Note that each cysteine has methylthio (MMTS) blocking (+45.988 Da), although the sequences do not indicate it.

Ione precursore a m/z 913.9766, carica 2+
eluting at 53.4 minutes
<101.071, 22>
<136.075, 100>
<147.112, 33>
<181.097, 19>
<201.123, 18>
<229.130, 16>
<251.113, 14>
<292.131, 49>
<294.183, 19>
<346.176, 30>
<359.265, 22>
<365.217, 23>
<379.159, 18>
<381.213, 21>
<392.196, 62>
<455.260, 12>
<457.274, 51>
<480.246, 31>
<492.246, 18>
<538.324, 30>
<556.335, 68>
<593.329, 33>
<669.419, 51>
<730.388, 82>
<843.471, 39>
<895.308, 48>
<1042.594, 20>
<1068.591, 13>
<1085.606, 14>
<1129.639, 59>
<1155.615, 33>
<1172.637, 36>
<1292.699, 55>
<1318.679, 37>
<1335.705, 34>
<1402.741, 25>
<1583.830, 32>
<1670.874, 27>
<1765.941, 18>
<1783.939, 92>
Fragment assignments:
| m/z | ion |
|---|---|
| 147.11 | y1 +K |
| 294.18 | y2 +F |
| 365.22 | y3 +A |
| 480.25 | y4 +D |
| 593.33 | y5 +L |
| 730.39 | y6 +H |
| 843.47 | y7 +I |
| 1085.61 | y9 +K(carb)A |
| 1172.64 | y10 +S |
| 1335.71 | y11 +Y |
| 201.12 | b2 +LS |
| 492.25 | b4 +YQ |
| 1068.59 | y9-NH3 |
| 1155.62 | y10-NH3 |
| 1318.68 | y11-NH3 |
| 346.18 | b3-H2O |
| 292.13 | YQ internal |
| 379.16 | SYQ internal |
| 101.07 | immonium Q |
| 136.08 | immonium Y |
Ranking:
1. LSYQYSK(carb)AIHLDAFK	90%
Elemental formula: C85H127N21O24; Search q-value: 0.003; Stretches of unproven order: L1-S2, Y3-Q4, K7-A8

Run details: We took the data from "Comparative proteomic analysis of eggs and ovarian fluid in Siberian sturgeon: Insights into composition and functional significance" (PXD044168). The sample originates from Acipenser baerii. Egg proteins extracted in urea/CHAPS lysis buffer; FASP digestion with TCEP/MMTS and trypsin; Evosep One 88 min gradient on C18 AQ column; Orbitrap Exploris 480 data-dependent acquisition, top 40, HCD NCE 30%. The protease here was trypsin. Tandem mass spectra were obtained on Orbitrap Exploris 480.